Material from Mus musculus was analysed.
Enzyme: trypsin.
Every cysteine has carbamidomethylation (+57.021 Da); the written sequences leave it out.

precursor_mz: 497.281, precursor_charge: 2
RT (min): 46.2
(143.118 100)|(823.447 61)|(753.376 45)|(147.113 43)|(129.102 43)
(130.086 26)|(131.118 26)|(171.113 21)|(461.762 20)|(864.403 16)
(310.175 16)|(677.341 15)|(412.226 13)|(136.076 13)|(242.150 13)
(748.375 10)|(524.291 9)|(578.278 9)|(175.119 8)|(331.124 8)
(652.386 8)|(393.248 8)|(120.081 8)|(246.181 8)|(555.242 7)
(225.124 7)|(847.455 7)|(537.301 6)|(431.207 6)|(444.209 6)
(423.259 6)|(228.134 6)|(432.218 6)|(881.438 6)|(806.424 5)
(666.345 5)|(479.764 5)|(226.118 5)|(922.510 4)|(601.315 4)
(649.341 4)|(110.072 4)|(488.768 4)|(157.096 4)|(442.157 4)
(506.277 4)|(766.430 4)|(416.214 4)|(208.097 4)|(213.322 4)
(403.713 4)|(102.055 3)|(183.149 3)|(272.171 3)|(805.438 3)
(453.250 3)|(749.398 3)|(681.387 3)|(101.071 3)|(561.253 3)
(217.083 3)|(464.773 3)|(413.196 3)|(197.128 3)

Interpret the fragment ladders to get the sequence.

The precursor appears at m/z 497.281 with charge 2+; its neutral mass is 992.547 Da.

Stepping through the y ions from the C-terminus, beginning from water plus a proton (19.018):
y1 147.113: +128.095 = K
y2 246.181: +99.068 = V
y3 393.248: +147.067 = F
y4 524.291: +131.043 = M
y5 652.386: +128.095 = K
y6 766.430: +114.044 = N
y7 823.447: +57.017 = G
y8 922.510: +99.063 = V
From the end of the y ladder to the whole peptide (MH+): 71.04 = A

b series, N-terminal end first, starting from the mass of a proton (1.007):
b2 171.113: +170.106 = possibly A + V, or G + L/I
b3 228.134: +57.021 = G
b? 601.315: +373.181 = an open gap
b? 748.375: +147.060 = F
b? 847.455: +99.080 = V
Last b ion to MH+ minus water: 128.09 = K

matched_peptide = AVGNKMFVK; calculated_mass = 992.548 Da.

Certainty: 99%
What each peak is: 143.118 (a2); 823.447 (y7); 147.113 (y1); 129.102 (y1-H2O); 130.086 (y1-NH3); 171.113 (b2); 461.762 (y8 2+); 412.226 (y7 2+); 748.375 (b7); 524.291 (y4); 652.386 (y5); 393.248 (y3); 120.081 (Imm-F); 246.181 (y2); 847.455 (b8); 431.207 (internal-GNKM); 228.134 (b3); 806.424 (y7-NH3); 922.510 (y8); 601.315 (b6); 488.768 (p-NH3 2+); 157.096 (internal-VG); 506.277 (y4-H2O); 766.430 (y6); 403.713 (y7-NH3 2+); 453.250 (b5-NH3); 749.398 (y6-NH3)